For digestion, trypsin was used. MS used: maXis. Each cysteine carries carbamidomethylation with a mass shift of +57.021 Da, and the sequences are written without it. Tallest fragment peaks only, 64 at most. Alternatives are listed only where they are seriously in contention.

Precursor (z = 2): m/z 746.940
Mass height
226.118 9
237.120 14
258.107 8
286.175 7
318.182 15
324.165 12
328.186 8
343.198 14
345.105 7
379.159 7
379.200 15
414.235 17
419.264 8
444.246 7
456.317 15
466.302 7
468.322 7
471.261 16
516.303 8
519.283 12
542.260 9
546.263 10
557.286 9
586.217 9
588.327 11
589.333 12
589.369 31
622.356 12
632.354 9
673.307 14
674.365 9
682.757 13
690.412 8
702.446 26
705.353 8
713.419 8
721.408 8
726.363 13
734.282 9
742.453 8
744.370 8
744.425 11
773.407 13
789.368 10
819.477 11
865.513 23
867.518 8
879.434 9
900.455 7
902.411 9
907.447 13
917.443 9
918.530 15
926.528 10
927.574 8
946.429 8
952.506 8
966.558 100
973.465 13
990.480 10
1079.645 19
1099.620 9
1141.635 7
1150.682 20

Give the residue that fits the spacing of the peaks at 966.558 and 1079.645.
Spacing 113.087 -> leucine or isoleucine (L/I), residue mass 113.084.

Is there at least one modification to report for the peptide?
None.

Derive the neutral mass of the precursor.
Applying (m/z − 1.00728) × 2 yields 1491.865 Da.

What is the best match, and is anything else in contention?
{"TIQAITYLTLLSR": "99%"}

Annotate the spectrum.
AIT internal at 286.175, b_3 at 343.198, b_4 at 414.235, y_5 at 589.369, y_6 at 702.446, y_7 at 865.513, y_8 at 966.558, y_9 at 1079.645, y_10 at 1150.682

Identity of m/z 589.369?
The peak at m/z 589.369 is the ion y_5, which here means the last 5 residues (TLLSR), charge 1+.

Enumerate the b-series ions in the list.
b3 and b4.

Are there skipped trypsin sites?
Zero.